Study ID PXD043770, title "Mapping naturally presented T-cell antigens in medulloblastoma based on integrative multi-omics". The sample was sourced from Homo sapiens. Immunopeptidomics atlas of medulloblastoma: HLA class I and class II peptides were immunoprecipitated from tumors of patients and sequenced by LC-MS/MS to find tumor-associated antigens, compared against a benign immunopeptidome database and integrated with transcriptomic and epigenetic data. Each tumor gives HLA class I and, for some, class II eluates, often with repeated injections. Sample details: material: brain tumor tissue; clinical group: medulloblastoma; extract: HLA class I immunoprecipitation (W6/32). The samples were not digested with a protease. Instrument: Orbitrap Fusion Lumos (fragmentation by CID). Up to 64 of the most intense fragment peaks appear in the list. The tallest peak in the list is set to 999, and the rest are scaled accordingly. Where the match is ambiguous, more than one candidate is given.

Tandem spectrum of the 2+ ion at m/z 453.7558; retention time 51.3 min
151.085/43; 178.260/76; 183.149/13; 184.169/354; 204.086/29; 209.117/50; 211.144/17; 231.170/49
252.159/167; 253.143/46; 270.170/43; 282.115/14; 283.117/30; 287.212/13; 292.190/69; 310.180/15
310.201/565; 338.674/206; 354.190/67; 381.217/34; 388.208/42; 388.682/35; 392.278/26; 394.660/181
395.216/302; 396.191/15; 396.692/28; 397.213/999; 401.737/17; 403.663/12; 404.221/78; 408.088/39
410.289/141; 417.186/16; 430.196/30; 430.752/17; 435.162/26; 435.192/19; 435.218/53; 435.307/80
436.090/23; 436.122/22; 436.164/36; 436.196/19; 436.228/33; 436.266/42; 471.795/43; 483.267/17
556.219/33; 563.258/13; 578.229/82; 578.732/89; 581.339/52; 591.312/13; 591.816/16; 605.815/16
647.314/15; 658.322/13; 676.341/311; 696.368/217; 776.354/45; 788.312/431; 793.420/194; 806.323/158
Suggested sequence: IPDGGVHIV, 99%
Formula: C41H67N11O12 | Theoretical neutral mass: 905.4971 Da | Error: -0.0 ppm | Share of listed intensity explained: 40% | Bonds covered: 5 of 8 | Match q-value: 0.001 | Source protein: RNA-binding protein 12 (RBM12, Q9NTZ6) | Protein's organism: Homo sapiens | Precursor neutral mass: 905.497 Da
Peaks accounted for: 183.149 a2 | 211.144 b2 | 231.170 y2 | 338.674 b7^2 | 388.208 y8-H2O^2 | 395.216 b8^2 | 397.213 y8^2 | 563.258 PDGGVH internal | 581.339 y6 | 676.341 b7 | 696.368 y7 | 793.420 y8